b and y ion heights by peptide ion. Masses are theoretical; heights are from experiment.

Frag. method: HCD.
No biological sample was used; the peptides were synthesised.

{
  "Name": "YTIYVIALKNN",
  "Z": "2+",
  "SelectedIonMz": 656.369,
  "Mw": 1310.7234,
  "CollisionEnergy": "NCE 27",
  "masses": [672.4039,934.5356,559.3198,247.1037,771.4723,375.1987,265.1183,488.2827,1047.6198,378.2024,541.2657,640.3341,133.0608,824.4553,753.4182,1179.6772,937.5393,1148.6674,524.3135],
  "heights": [100,68,60,59,58,53,46,37,27,25,25,19,12,11,9,6,5,5,4],
  "label": ["y6","y8","y5","y2","y7","y3","b2","y4","y9","b3","b4","b5","y1","b7","b6","b10","b8","y10","y9++"]
}

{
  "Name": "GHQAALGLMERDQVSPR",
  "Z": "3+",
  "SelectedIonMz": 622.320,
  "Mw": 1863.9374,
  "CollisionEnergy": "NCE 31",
  "masses": [835.9358,771.9065,195.0876,736.3879,644.3273,323.1462,700.8694,701.3577,586.3307,394.1833,465.2205,578.3045,175.1190,272.1717,359.2037,429.2330,559.2746,615.8166],
  "heights": [100,65,48,26,15,14,13,8,7,5,4,3,2,2,2,2,2,2],
  "label": ["y15++","y14++","b2","y13++","y11++","b3","y12++","y6","y5","b4","b5","b6","y1","y2","y3","y7++","y9++","y10++"]
}

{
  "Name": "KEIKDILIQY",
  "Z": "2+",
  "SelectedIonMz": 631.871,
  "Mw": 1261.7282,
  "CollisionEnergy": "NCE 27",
  "masses": [953.6030,840.5189,310.1397,541.3344,727.4349,182.0812,477.3051,371.2289,420.7631,1081.6616,423.2238,1005.5979,499.3239,1134.6405,614.3508,258.1448,536.3079,892.5139,364.2211],
  "heights": [100,50,43,34,15,13,13,11,11,9,7,7,6,6,5,3,3,3,2],
  "label": ["b8","b7","y2","b9++","b6","y1","b8++","b3","b7++","b9","y3","y8","b4","y9","b5","b2","y4","y7","b6++"]
}

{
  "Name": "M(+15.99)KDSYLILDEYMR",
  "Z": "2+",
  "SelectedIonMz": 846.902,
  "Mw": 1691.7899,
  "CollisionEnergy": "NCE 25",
  "masses": [826.3763,939.4604,1417.6667,1052.5444,276.1376,391.1646,598.2654,867.4280,1302.6399,713.2923,641.2599,754.3440,175.1190,469.2228,478.1966,1215.6078,980.5121,1095.5391],
  "heights": [100,80,80,60,50,50,50,50,50,40,30,30,20,20,20,20,10,10],
  "label": ["y6","y7","y11","y8","b2","b3","y4","b7","y10","y5","b5","b6","y1","y3","b4","y9","b8","b9"]
}

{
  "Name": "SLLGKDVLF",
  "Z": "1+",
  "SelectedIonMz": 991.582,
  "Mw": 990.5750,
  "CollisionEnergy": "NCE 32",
  "masses": [614.3508,713.4192,826.5033,201.1234,499.3239,678.3821,314.2074,371.2289,621.3607,791.4662,279.1703],
  "heights": [100,87,41,35,20,14,13,13,8,8,3],
  "label": ["b6","b7","b8","b2","b5","y6","b3","b4","y5","y7","y2"]
}